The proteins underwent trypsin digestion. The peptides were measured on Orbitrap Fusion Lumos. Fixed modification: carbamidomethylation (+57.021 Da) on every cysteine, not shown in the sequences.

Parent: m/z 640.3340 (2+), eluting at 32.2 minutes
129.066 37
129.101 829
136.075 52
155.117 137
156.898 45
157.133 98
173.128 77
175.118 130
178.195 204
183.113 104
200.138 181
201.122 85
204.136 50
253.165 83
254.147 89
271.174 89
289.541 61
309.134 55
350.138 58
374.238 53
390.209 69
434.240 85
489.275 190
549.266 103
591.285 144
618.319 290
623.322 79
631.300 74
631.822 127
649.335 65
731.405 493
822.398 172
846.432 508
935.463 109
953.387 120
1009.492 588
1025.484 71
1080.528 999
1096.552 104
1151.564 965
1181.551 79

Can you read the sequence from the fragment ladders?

Precursor m/z 640.3340 at 2+ works out to 1278.653 Da neutral mass.

y series, read from the C-terminus, starting from water plus a proton (19.018):
y1 175.118: +156.100 = R
y3 390.209: +215.091 = possibly N + T, or Q + S (order not shown)
y4 489.275: +99.066 = V
y5 618.319: +129.044 = E
y6 731.405: +113.086 = L/I
y7 846.432: +115.027 = D
y8 1009.492: +163.060 = Y
y9 1080.528: +71.036 = A
y10 1151.564: +71.036 = A
Mass difference, last y ion to MH+: 128.10 = K

b ions in order from the N-terminus, measured from a proton (1.007):
b2 200.138: +199.131 = possibly A + K (order not shown)
b3 271.174: +71.036 = A
b4 434.240: +163.066 = Y
b5 549.266: +115.026 = D

Result: KAAYDLEV(215.091 Da)R, incomplete where a mass is shown. I and L are not distinguished.

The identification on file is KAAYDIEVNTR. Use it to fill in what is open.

NT weighs 215.091, for the gap of 215.091.
Whole peptide: calculated 1278.657 Da, measured 1278.653.

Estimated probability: 99%
Fragment annotation:
1080.528 → y9
1151.564 → y10
1009.492 → y8
846.432 → y7
731.405 → y6
618.319 → y5
489.275 → y4
200.138 → b2
175.118 → y1
631.822 → p-NH3^2
183.113 → b2-NH3
549.266 → b5
254.147 → b3-NH3
271.174 → b3
434.240 → b4
253.165 → b3-H2O
390.209 → y3
136.075 → Y immonium